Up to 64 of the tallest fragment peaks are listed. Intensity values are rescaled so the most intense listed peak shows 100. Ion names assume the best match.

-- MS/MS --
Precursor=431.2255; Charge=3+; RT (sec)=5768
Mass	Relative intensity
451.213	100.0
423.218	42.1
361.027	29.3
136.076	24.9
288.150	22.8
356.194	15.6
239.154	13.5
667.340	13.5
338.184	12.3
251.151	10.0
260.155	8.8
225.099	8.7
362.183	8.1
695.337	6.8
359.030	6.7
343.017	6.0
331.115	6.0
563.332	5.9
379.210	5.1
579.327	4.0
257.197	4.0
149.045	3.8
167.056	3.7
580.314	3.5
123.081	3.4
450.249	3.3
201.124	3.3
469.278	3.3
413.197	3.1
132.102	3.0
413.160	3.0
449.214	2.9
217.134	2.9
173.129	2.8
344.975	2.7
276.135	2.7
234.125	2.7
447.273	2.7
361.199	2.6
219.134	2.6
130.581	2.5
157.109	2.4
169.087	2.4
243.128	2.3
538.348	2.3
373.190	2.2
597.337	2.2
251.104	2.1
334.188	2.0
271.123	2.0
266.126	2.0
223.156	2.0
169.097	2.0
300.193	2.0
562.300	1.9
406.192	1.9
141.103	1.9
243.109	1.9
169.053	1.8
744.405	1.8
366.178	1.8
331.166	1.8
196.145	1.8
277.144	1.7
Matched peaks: 132.102 = y1; 219.134 = y2; 356.194 = y3; 469.278 = y4; 597.337 = y5; 744.405 = y6; 288.150 = b2; 451.213 = b3; 695.337 = b5; 201.124 = y2-H2O; 338.184 = y3-H2O; 579.327 = y5-H2O; 580.314 = y5-NH3; 271.123 = b2-NH3; 266.126 = b4-NH3++; 260.155 = a2; 423.218 = a3; 667.340 = a5; 223.156 = int. IH-CO; 225.099 = int. HS; 251.151 = int. IH; 276.135 = int. FQ; 373.190 = int. PFQ; 379.210 = int. QIH; 136.076 = imm. Y
Rank 1: RMYPFQIHSI [99%]
Elemental formula: C60H90N16O14S
Error: +0.3 ppm
Share of listed intensity explained: 66%
Bonds covered: 8 of 9
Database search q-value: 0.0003
From protein: Phosphatidate cytidylyltransferase 2 (CDS2, O95674)
Protein positions: 331-340
Organism: Homo sapiens
Order not shown by the fragments: R1-M2

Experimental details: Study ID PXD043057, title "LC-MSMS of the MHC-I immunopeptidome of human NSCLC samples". The biological source of the sample is Homo sapiens. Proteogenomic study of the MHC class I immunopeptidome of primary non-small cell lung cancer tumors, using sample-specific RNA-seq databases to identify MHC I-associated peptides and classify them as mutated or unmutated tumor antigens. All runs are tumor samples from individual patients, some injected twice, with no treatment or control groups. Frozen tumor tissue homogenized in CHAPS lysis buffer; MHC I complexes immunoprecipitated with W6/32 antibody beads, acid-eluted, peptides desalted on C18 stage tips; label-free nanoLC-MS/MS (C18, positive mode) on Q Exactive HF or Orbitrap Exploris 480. Sample details: material: lung tumor tissue; clinical group: non-small cell lung carcinoma; extract: MHC class I immunoprecipitation (W6/32), eluted peptides. The samples were not digested with a protease.